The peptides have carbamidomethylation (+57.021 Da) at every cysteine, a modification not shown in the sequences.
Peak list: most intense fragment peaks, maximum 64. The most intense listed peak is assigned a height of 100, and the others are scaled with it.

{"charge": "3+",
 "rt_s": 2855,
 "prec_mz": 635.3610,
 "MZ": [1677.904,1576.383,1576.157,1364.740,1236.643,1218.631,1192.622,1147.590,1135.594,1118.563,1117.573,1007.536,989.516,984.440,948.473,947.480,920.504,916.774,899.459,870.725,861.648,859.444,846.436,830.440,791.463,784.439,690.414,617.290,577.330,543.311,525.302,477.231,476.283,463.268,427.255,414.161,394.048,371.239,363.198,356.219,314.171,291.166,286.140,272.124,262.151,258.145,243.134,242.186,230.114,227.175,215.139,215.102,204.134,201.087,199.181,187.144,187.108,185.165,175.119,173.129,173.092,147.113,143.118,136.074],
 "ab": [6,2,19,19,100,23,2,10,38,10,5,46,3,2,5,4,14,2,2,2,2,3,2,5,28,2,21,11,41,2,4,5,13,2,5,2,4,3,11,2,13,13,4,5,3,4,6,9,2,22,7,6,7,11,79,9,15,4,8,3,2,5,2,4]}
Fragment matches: y1 +R 175.119; y2 +S 262.151; y3 +T 363.198; y4 +L 476.283; y5 +T 577.330; y6 +L 690.414; y7 +T 791.463; y8 +E 920.504; y9 +S 1007.536; y10 +Q 1135.594; y11 +T 1236.643; y12 +K 1364.740; y15 +EAL 1677.904; b2 +II 227.175; b3 +E 356.219; b4 +A 427.255; y10-NH3 1118.563; y11-H2O 1218.631; a2 199.181; internal EA-CO 173.092; internal TL-CO 187.144; internal EA 201.087; internal TL 215.139; internal TQ 230.114; internal LK 242.186; internal IE 243.134; internal IEA 314.171
Leading candidate: IIEALKTQSETLTLTSR, probability 0.99
Matched intensity: 76%; Bonds covered: 15 of 16; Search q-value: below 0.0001; Measured neutral mass: 1903.061 Da; Residues the ladder does not order: none

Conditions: Taxonomy: Schistosoma mansoni. Digestion of the proteins employed trypsin.